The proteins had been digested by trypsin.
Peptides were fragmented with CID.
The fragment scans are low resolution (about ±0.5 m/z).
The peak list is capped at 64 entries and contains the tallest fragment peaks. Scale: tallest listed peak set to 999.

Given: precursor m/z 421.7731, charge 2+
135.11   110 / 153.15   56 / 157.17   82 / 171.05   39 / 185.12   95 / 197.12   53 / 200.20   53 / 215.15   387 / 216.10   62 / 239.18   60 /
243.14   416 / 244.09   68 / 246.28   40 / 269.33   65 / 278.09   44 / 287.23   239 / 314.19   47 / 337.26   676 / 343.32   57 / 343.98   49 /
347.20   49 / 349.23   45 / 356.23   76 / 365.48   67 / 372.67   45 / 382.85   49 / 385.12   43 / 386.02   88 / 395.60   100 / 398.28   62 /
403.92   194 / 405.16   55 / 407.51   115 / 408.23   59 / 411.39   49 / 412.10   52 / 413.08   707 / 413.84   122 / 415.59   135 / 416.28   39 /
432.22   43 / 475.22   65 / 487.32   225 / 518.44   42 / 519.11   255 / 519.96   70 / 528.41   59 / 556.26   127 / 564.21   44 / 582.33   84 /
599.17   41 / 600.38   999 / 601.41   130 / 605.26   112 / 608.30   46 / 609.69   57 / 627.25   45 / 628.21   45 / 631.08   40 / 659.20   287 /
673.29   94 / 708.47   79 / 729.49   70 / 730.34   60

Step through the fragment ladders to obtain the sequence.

The neutral mass is 841.532 Da for the 2+ precursor at m/z 421.7731.

y ladder (C-terminus first), start = water + proton (19.018):
y(n) 153.15: +134.13 = an unread stretch
y(n) 287.23: +134.08 = an unread stretch
y(n) 416.28: +129.05 = E
y(n) 487.32: +71.04 = A
y(n) 600.38: +113.06 = L/I
y(n) 729.49: +129.11 = E
End of the y ladder to MH+: 113.05 = L/I

Beginning at a proton (1.007), read the b ions from the N-terminus:
b2 243.14: +242.13 = a gap that fits E + L/I, or K/Q + N (order open)
b3 356.23: +113.09 = L/I
b5 556.26: +200.03 = a gap that fits A + E, or L/I + S, or T + V (order open)
Subtract the last b ion from the whole peptide (MH+, less water): 268.27 = a gap that fits H + M (order open)

Partial sequence: LELAE{134.08}{134.13}. Mass does not tell L from I, so L stands for either.

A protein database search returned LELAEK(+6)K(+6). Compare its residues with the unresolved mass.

134.08 Da is K(+6), whose residues add up to 134.115.
134.13 Da is K(+6), whose residues add up to 134.115.
The peptide's calculated mass is 841.531 Da.

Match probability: 99%
Peaks accounted for: 135.11 y1-H2O | 153.15 y1 | 215.15 a2 | 243.14 b2 | 287.23 y2 | 356.23 b3 | 398.28 y3-H2O | 413.08 p-H2O++ | 416.28 y3 | 487.32 y4 | 556.26 b5 | 582.33 y5-H2O | 600.38 y5 | 601.41 y5 isotope | 673.29 b6-NH3 | 729.49 y6